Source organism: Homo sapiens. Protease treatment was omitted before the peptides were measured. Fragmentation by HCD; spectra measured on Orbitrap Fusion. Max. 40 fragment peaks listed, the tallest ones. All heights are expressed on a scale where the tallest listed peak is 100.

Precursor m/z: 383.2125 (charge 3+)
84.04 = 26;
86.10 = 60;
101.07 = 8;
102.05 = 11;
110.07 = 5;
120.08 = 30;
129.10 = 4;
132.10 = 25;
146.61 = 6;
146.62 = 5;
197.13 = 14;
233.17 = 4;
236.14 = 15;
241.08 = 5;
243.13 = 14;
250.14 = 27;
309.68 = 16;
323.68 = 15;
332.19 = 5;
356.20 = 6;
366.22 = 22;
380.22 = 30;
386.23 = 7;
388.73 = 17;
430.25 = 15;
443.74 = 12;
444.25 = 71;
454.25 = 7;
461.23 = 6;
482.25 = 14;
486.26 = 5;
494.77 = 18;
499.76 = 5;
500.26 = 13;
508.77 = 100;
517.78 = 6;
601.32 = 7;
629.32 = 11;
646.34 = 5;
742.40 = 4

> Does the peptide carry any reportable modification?
None.

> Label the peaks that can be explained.
132.10 = y1 +I, 250.14 = b4^2, 646.34 = b5 +F, 323.68 = b5^2, 380.22 = b6^2 +I, 444.25 = b7^2 +Q, 508.77 = b8^2 +E, 243.13 = y2-H2O, 482.25 = b4-NH3, 629.32 = b5-NH3, 742.40 = b6-NH3, 499.76 = b8-H2O^2, 500.26 = b8-NH3^2, 84.04 = immonium E-H2O, 86.10 = immonium L/I, 101.07 = immonium Q, 102.05 = immonium E, 120.08 = immonium F

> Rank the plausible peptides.
  RRGEFIQEI - 99%

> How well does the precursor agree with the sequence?
With a calculated m/z of 383.2121, the error comes to +1.0 ppm.

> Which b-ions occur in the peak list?
b4, b5, b6, b7 and b8.

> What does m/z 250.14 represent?
The ion at m/z 250.14 is b4^2, corresponding to the first 4 residues (RRGE), charge 2+.

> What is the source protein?
2'-5'-oligoadenylate synthase 1 (OAS1, P00973), residues 94 to 102.